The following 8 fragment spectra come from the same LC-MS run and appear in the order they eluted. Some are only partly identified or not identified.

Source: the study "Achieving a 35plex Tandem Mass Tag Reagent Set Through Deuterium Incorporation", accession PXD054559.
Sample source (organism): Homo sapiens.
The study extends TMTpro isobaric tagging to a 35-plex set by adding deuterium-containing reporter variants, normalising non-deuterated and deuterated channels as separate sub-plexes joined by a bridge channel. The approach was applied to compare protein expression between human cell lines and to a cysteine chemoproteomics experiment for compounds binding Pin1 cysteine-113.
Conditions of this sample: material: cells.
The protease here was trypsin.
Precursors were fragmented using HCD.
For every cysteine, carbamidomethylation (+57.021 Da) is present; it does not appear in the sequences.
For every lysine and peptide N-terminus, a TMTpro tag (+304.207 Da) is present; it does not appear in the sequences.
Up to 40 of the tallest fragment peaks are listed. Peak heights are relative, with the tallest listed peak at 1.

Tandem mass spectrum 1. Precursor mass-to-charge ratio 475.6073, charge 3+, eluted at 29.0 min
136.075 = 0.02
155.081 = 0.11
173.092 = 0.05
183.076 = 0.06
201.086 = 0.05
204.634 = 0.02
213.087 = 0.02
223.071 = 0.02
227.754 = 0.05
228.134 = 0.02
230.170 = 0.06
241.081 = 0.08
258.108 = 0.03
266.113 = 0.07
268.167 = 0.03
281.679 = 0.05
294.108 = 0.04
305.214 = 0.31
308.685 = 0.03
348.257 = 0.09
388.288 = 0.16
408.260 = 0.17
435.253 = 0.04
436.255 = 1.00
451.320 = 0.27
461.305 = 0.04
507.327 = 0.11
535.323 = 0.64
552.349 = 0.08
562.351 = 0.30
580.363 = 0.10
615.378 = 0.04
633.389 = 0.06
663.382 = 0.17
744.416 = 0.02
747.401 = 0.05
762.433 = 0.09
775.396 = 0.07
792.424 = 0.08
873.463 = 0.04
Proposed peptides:
  MVQEAE(-h2o)K (80%)
Peak labels: 155.081 = internal AE(-h2o)-CO, 173.092 = internal EA-CO, 183.076 = internal AE(-h2o), 201.086 = internal EA, 228.134 = internal VQ, 258.108 = internal QE, 281.679 = y2++, 305.214 = tag ion, 308.685 = y3-NH3++, 408.260 = a1, 436.255 = b1, 451.320 = y1, 507.327 = a2, 535.323 = b2, 562.351 = y2, 615.378 = y3-H2O, 633.389 = y3, 663.382 = b3, 744.416 = y4-H2O, 762.433 = y4, 775.396 = b4-NH3, 792.424 = b4, 873.463 = y5-NH3

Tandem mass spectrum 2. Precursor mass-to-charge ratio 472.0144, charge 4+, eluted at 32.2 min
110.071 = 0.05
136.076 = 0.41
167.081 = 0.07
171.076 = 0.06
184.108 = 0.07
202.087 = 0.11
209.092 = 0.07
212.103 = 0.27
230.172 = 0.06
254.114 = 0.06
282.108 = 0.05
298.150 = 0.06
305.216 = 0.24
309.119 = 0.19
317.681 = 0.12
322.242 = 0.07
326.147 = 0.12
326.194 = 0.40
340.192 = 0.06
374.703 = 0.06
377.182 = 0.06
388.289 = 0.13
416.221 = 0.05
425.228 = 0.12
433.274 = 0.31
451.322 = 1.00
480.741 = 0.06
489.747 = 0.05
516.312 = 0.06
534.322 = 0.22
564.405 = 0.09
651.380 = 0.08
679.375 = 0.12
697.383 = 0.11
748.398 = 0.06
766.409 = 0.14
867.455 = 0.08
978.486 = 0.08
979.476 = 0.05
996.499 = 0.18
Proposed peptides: no peptide assigned

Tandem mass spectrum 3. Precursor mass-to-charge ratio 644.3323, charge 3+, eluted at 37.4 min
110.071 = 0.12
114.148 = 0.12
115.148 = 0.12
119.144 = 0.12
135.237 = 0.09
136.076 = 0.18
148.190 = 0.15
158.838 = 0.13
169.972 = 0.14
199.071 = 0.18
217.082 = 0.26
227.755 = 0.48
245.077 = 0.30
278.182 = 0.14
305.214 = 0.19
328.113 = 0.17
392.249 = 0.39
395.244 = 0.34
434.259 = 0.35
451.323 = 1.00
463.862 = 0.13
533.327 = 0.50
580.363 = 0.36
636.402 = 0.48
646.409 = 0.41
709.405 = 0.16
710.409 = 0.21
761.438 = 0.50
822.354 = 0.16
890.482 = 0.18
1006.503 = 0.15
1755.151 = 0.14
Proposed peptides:
  EVLDEDTDEEK via the M+1 peak (99%)
Peak labels: 199.071 = internal DT-H2O, 217.082 = internal DT, 245.077 = internal DE, 305.214 = tag ion, 434.259 = b1, 451.323 = y1, 533.327 = b2, 580.363 = y2, 646.409 = b3, 709.405 = y3, 710.409 = y3 iso1, 761.438 = b4, 890.482 = b5

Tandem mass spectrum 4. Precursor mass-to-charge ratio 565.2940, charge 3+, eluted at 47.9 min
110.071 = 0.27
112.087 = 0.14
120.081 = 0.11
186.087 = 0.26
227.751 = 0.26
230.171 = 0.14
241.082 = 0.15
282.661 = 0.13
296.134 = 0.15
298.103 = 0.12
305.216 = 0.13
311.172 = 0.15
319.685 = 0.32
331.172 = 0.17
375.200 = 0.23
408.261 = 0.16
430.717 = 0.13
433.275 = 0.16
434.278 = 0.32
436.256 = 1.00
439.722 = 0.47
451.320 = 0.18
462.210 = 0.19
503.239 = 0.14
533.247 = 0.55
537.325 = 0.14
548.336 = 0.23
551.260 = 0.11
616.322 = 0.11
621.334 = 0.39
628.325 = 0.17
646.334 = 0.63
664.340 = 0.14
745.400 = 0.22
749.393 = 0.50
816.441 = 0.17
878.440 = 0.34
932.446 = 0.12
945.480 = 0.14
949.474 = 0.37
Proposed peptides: unknown

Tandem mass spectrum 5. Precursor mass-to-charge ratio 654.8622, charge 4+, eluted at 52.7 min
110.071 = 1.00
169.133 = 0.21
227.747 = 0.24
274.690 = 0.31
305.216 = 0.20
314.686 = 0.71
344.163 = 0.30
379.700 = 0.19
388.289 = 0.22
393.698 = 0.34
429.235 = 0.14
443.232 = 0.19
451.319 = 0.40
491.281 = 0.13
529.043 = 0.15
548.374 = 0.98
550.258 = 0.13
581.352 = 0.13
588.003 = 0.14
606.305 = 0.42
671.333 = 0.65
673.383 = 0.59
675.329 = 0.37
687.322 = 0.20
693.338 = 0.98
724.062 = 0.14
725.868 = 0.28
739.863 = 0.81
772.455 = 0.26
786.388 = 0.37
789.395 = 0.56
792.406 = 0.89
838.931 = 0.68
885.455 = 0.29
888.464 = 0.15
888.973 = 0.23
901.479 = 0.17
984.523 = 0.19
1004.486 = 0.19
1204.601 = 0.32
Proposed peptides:
  GEDSVPDTVHHVVVPVN(-nh3)PK (70%)
Peak labels: 110.071 = H immonium, 274.690 = y2++, 305.216 = tag ion, 314.686 = y3-NH3++, 451.319 = y1, 491.281 = b2, 548.374 = y2, 550.258 = internal PDTVH, 606.305 = b3, 671.333 = b10++, 675.329 = b4-H2O, 687.322 = internal PDTVHH, 693.338 = b4, 739.863 = b11++, 789.395 = b12++, 792.406 = b5, 838.931 = b13++, 888.464 = b14++, 888.973 = b14++ iso1, 1004.486 = b7, 1204.601 = b9

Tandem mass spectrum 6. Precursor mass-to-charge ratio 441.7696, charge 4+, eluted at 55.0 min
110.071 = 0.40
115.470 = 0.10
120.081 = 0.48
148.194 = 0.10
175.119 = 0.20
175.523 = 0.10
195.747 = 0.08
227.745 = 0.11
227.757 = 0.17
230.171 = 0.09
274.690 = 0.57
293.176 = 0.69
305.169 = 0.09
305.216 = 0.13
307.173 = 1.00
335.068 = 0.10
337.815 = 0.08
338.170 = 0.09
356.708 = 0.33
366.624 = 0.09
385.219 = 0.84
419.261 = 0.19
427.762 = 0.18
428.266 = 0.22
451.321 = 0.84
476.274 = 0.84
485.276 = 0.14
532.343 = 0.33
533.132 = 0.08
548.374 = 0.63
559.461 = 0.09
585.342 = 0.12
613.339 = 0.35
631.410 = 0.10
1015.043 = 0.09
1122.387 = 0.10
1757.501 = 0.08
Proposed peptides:
  NGHVGISFVPK via the M+1 peak (99%)
Peak labels: 110.071 = H immonium, 120.081 = F immonium, 274.690 = y2++, 305.216 = tag ion, 307.173 = b3++, 356.708 = b4++, 385.219 = b5++, 419.261 = b1, 451.321 = y1, 485.276 = b7++, 548.374 = y2, 585.342 = a3, 613.339 = b3

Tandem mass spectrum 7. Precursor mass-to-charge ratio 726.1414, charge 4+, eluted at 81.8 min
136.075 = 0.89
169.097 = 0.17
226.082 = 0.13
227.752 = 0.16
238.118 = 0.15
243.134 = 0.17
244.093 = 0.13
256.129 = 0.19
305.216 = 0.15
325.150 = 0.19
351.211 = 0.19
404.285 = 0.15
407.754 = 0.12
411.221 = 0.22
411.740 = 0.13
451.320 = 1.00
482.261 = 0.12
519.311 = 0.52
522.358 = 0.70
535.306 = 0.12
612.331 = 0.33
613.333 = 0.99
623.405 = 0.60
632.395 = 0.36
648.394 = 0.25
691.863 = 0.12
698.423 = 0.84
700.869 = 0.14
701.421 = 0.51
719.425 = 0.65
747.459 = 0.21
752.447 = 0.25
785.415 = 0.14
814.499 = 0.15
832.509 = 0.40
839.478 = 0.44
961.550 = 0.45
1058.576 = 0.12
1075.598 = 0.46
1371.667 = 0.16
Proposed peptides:
  VDISLENPGTSPALEAYSETAK via the M+1 peak (99%)
Peak labels: 136.075 = Y immonium, 169.097 = internal PA, 226.082 = internal EN-H2O, 238.118 = internal PGT-H2O, 243.134 = internal LE, 244.093 = internal EN, 256.129 = internal PGT, 305.216 = tag ion, 404.285 = b1, 411.221 = internal PALE, 451.320 = y1, 482.261 = internal PALEA, 519.311 = b2, 522.358 = y2, 623.405 = y3, 632.395 = b3, 701.421 = b4-H2O, 719.425 = b4, 752.447 = y4, 814.499 = b5-H2O, 832.509 = b5, 839.478 = y5, 961.550 = b6, 1058.576 = b7-NH3, 1075.598 = b7

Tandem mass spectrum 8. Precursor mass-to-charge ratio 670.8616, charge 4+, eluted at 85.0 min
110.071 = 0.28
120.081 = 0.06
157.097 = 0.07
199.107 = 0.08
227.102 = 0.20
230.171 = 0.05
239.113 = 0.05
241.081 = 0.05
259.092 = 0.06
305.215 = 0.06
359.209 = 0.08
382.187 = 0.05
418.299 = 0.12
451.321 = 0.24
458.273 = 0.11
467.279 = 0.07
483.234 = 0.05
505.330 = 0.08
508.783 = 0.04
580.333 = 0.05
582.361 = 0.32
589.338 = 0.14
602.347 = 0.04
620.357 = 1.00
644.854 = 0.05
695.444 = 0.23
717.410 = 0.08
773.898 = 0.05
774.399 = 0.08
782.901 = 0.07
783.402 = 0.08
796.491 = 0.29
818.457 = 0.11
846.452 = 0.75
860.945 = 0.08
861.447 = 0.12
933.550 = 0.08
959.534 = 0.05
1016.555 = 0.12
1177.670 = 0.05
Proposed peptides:
  LSDPELGVEEEPFHTIMK via the M+1 peak (99%)
Peak labels: 110.071 = H immonium, 120.081 = F immonium, 157.097 = internal GV, 199.107 = internal PE-CO, 227.102 = internal PE, 239.113 = internal HT, 241.081 = internal EE-H2O, 259.092 = internal EE, 305.215 = tag ion, 382.187 = internal PFH, 418.299 = b1, 451.321 = y1, 458.273 = y5-H2O++, 467.279 = y5++, 483.234 = internal PFHT, 505.330 = b2, 580.333 = y7-H2O++, 582.361 = y2, 589.338 = y7++, 602.347 = b3-H2O, 620.357 = b3, 644.854 = y8-H2O++, 695.444 = y3, 717.410 = b4, 773.898 = y10-H2O++, 774.399 = y10-H2O++ iso1, 782.901 = y10++, 783.402 = y10++ iso1, 796.491 = y4, 818.457 = a5, 846.452 = b5, 860.945 = y12++, 861.447 = y12++ iso1, 933.550 = y5, 959.534 = b6, 1016.555 = b7, 1177.670 = y7